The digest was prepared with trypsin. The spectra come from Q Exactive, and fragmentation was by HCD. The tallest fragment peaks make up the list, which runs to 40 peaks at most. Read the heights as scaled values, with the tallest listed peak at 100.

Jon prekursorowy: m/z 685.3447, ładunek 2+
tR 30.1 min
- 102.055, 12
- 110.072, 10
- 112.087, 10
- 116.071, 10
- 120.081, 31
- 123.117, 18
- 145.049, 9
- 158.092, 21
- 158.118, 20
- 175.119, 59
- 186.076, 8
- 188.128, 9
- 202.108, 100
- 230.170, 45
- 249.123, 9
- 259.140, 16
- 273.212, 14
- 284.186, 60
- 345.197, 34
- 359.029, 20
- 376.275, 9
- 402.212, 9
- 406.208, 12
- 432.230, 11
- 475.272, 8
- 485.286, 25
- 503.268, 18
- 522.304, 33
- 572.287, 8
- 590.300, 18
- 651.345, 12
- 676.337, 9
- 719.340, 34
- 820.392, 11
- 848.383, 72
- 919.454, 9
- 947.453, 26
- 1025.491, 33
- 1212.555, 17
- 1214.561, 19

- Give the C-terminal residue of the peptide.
  Arginine (R).

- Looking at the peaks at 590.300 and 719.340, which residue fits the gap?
  Subtraction gives 129.040, which matches the residue mass of glutamate (E) (129.043).

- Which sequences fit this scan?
  (+229.16)-DSASEEVFTR
How sure: 0.99

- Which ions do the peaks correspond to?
  175.119 = y1, 522.304 = y4, 651.345 = y5, 1025.491 = y9, 345.197 = b1, 432.230 = b2, 503.268 = b3, 590.300 = b4, 719.340 = b5, 848.383 = b6, 947.453 = b7, 158.092 = y1-NH3, 259.140 = y2-NH3, 406.208 = y3-NH3, 572.287 = b4-H2O, 475.272 = a3, 820.392 = a6, 919.454 = a7, 676.337 = precursor-H2O++, 249.123 = int(FT), 102.055 = imm E, 112.087 = imm R-NH3, 120.081 = imm F, 230.170 = intact tag